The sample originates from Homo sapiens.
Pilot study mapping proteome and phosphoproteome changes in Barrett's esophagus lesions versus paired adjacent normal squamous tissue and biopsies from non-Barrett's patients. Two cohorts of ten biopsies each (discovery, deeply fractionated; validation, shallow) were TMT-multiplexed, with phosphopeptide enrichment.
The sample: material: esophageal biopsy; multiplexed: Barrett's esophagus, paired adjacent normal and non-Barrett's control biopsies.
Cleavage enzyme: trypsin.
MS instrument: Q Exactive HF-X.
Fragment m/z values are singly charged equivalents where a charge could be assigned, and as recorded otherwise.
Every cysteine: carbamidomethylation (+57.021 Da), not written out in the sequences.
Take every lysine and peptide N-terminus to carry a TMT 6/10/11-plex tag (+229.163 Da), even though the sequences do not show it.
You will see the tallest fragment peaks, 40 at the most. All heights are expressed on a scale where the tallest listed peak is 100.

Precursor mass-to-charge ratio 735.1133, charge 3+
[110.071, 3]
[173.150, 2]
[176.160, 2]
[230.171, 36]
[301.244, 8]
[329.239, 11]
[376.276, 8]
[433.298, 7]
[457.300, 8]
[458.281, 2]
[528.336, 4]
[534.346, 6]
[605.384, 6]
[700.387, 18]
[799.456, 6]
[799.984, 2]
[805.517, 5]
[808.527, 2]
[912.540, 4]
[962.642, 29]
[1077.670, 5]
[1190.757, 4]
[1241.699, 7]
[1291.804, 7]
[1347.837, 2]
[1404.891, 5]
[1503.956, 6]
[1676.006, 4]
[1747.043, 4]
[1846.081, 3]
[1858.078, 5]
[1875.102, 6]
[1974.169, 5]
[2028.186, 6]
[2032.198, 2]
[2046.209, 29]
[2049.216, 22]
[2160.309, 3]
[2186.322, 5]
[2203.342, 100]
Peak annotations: 230.17: tag ion; 301.24: a1; 329.24: b1; 376.28: y1; 433.30: y2; 457.30: b2; 528.34: b3; 534.35: y3; 605.38: y4; 700.39: b5; 799.46: b6; 799.98: b11 2+; 912.54: b7; 962.64: y5; 1077.67: y6; 1190.76: y7; 1241.70: b10; 1291.80: y8; 1404.89: y9; 1503.96: y10; 1676.01: y12; 1747.04: y13; 1858.08: y14-NH3; 1875.10: y14; 2203.34: precursor
Best match: VQAGDVITIDKATGK
ID confidence: confident
PTMs: only the fixed ones
Elemental formula: C89[13C]12H174N21[15N]3O29
Error: -0.5 ppm
Intensity explained: 77%
Backbone bonds with an ion: 13 of 14
Protein: RuvB-like 2 (RUVBL2, Q9Y230)
Species: Homo sapiens
Measured neutral mass: 2202.318 Da
Order taken from the database: G4-D5